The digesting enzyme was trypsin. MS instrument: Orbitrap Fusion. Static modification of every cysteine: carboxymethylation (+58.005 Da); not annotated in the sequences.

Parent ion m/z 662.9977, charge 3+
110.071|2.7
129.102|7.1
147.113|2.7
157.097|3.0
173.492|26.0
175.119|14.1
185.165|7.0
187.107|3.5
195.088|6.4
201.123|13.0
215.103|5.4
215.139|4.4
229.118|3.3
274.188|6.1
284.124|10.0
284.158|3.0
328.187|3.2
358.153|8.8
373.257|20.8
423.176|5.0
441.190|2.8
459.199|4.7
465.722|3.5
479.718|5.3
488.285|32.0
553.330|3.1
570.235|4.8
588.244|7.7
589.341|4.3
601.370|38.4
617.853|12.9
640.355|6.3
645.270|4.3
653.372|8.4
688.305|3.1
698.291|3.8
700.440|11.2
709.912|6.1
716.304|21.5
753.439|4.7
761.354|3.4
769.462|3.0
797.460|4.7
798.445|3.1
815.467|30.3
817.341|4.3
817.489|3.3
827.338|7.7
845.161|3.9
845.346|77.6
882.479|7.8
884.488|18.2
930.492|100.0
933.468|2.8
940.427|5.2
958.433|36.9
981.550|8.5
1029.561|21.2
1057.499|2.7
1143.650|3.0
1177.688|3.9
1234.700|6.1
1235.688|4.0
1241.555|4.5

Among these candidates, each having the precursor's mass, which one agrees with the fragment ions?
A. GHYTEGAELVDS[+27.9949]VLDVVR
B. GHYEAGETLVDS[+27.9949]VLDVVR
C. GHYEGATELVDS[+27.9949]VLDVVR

A = GHYTEGAELVDS[+27.9949]VLDVVR.

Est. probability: 0.90
Identified fragments:
110.071  immonium H
175.119  y1
187.107  internal VD-CO
195.088  b2
201.123  internal LD-CO
215.103  internal VD
229.118  internal LD
274.188  y2
328.187  internal LVD
358.153  b3
373.257  y3
423.176  b8^2+
441.190  b4-H2O
459.199  b4
479.718  b9^2+
488.285  y4
570.235  b5-H2O
588.244  b5
601.370  y5
645.270  b6
688.305  a7
698.291  b7-H2O
700.440  y6
716.304  b7
797.460  y7-H2O
798.445  y7-NH3
815.467  y7
827.338  b8-H2O
845.346  b8
930.492  y8
940.427  b9-H2O
958.433  b9
1029.561  y9
1057.499  b10